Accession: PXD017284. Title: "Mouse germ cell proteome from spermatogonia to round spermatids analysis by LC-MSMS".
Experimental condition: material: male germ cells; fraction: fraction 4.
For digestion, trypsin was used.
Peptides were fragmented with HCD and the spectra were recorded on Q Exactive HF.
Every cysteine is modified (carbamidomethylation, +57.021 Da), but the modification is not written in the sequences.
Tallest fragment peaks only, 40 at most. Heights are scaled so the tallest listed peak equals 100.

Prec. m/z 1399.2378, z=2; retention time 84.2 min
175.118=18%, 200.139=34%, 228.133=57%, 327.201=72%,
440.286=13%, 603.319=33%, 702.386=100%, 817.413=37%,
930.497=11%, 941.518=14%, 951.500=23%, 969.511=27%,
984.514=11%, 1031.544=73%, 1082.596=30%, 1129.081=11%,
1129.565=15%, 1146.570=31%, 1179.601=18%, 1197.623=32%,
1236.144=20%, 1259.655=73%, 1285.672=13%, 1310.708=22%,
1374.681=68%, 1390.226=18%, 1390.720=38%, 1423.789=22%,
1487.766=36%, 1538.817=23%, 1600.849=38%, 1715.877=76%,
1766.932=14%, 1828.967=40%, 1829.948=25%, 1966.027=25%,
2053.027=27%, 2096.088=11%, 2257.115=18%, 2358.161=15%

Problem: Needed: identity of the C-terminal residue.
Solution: Arginine, symbol R.

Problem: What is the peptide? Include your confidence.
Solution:
1. NLVLTGFSHIDLIDLDTIDVSNLNR, 99%

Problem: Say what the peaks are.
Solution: y1 (175.118), y5 (603.319), y6 (702.386), y7 (817.413), y8 (930.497), y9 (1031.544), y10 (1146.570), y11 (1259.655), y12 (1374.681), y13 (1487.766), y14 (1600.849), y15 (1715.877), y16 (1828.967), y17 (1966.027), y20^2 (1129.081), y21^2 (1179.601), y22^2 (1236.144), y23^2 (1285.672), b2 (228.133), b3 (327.201), b4 (440.286), b9 (969.511), b10 (1082.596), b11 (1197.623), b12 (1310.708), b13 (1423.789), b14 (1538.817), b16 (1766.932), b19 (2096.088), b9-H2O (951.500), a2 (200.139), a9 (941.518), parent-H2O^2 (1390.226), parent-NH3^2 (1390.720)

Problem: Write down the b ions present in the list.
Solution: b2, b3, b4, b9, b10, b11, b12, b13, b14, b16 and b19.

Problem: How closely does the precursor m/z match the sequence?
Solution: Calculated m/z 1399.2402 implies an error of -1.7 ppm.

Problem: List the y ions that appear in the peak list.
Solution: y1, y5, y6, y7, y8, y9, y10, y11, y12, y13, y14, y15, y16, y17, y20, y21, y22 and y23.